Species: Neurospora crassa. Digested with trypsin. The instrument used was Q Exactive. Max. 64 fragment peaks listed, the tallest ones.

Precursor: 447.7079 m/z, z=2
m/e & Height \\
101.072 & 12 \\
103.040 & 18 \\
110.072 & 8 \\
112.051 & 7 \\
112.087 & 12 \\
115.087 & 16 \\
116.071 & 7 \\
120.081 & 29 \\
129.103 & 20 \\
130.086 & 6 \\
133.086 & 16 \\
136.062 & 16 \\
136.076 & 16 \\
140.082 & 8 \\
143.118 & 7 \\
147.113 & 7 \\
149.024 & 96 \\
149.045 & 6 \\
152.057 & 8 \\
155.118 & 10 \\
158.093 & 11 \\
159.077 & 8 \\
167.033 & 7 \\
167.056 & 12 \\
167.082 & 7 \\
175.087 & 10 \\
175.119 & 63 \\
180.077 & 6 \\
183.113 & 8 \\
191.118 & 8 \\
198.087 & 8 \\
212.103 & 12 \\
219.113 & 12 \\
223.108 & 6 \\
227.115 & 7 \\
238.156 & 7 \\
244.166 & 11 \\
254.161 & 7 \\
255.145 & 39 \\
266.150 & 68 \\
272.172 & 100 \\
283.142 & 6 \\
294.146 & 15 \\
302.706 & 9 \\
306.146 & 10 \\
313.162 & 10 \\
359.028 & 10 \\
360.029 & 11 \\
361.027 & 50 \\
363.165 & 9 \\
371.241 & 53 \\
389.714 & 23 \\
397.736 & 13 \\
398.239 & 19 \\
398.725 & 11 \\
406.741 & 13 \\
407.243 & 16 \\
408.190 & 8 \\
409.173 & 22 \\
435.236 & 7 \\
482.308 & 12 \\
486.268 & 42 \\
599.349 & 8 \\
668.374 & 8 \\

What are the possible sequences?
1. QS(ph)LDVPR (firm, 99%)

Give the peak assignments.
[(101.07, "a1"), (112.09, "R-NH3 immonium"), (158.09, "y1-NH3"), (175.12, "y1"), (198.09, "b2-H3PO4"), (254.16, "y2-H2O"), (255.15, "y2-NH3"), (272.17, "y2"), (371.24, "y3"), (486.27, "y4"), (599.35, "y5"), (668.37, "y6-H3PO4")]

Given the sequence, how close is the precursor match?
Theory gives m/z 447.7077; the error is then +0.5 ppm.

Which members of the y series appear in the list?
y1, y2, y3, y4 and y5.